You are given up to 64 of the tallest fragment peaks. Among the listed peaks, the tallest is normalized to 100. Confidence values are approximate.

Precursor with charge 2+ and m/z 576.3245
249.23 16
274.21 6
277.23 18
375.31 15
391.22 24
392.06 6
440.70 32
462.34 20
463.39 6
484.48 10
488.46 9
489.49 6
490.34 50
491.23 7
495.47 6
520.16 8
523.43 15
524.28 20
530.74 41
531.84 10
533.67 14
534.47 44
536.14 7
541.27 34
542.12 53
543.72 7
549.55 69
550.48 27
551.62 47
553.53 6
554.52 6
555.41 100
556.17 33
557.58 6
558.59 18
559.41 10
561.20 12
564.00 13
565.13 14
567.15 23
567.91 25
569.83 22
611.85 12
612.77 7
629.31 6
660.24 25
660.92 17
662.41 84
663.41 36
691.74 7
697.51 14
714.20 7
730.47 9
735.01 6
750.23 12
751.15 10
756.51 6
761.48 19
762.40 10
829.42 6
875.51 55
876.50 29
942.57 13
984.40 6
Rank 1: IYNVSSITVR
Confidence: very high, 99%
Formula: C51H86N14O16; Theoretical neutral mass: 1150.6346 Da; Error: -0.2 ppm; Matched intensity: 31%; Measured neutral mass: 1150.634 Da; Residues whose order the peaks leave open: I1-Y2, V9-R10
What each peak is:
249.23 16 a2+
274.21 6 y2+
277.23 18 b2+
375.31 15 y3+
391.22 24 b3+
392.06 6 b3+ M+1
440.70 32 ?
462.34 20 a4+
463.39 6 ?
484.48 10 ?
488.46 9 y4+
489.49 6 ?
490.34 50 b4+
491.23 7 b4+ M+1
495.47 6 ?
520.16 8 ?
523.43 15 ?
524.28 20 ?
530.74 41 ?
531.84 10 ?
533.67 14 ?
534.47 44 ?
536.14 7 ?
541.27 34 ?
542.12 53 ?
543.72 7 ?
549.55 69 ?
550.48 27 ?
551.62 47 ?
553.53 6 ?
554.52 6 ?
555.41 100 ?
556.17 33 ?
557.58 6 ?
558.59 18 ?
559.41 10 ?
561.20 12 ?
564.00 13 ?
565.13 14 ?
567.15 23 ?
567.91 25 ?
569.83 22 ?
611.85 12 ?
612.77 7 ?
629.31 6 ?
660.24 25 ?
660.92 17 ?
662.41 84 y6+
663.41 36 y6+ M+1
691.74 7 ?
697.51 14 ?
714.20 7 ?
730.47 9 ?
735.01 6 ?
750.23 12 ?
751.15 10 ?
756.51 6 ?
761.48 19 y7+
762.40 10 y7+ M+1
829.42 6 ?
875.51 55 y8+
876.50 29 y8+ M+1
942.57 13 ?
984.40 6 ?

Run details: Sample: Eubacterium limosum. The sample: strain: ATCC 8486; material: cells; medium: defined medium with 50 mM proline betaine; treatment: growth substrate proline betaine. Digestion enzyme: trypsin. Which instrument? Orbitrap Fusion. Fragment m/z values are accurate only to about 0.5.